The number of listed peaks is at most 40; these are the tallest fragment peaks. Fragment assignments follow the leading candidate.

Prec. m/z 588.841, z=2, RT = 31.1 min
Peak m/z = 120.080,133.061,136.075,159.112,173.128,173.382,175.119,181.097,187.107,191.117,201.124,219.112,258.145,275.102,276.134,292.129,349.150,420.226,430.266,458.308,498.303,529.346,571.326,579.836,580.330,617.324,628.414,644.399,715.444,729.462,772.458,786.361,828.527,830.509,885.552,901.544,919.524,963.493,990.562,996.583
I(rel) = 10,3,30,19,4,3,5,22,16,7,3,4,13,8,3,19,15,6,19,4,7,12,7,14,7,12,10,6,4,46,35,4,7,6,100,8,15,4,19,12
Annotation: 885.55 y9; 729.46 y7; 136.08 Y immonium; 292.13 b2; 349.15 b3; 579.84 prec-H2O²⁺; 258.15 internal-GVT; 529.35 y5; 996.58 y10-NH3; 628.41 y6; 275.10 b2-NH3; 580.33 prec-NH3²⁺; 828.53 y8; 498.30 y10-H2O²⁺; 175.12 y1; 458.31 y4; 173.13 internal-VT-CO; 201.12 internal-VT
Top hit: YQGVTVAALVR 0.99
Modified residues: none
Chemical formula: C53H89N15O15
Calculated mass: 1175.6663 Da
Explained intensity: 58%
Source protein: Baseplate J-like protein (FEAC_09190, A0A0D8FY67)
Residues: 540-550
Precursor neutral mass: 1175.667 Da
Residues the ladder does not order: Y1-Q2, A8-V10

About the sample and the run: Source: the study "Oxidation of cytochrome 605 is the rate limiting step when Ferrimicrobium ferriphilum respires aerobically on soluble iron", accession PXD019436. Material from Ferrimicrobium acidiphilum DSM 19497 was analysed. Sample details: strain: DSM 19497; material: cells. Protease for the digest: trypsin. Tandem mass spectra were obtained on Orbitrap Fusion by means of HCD fragmentation.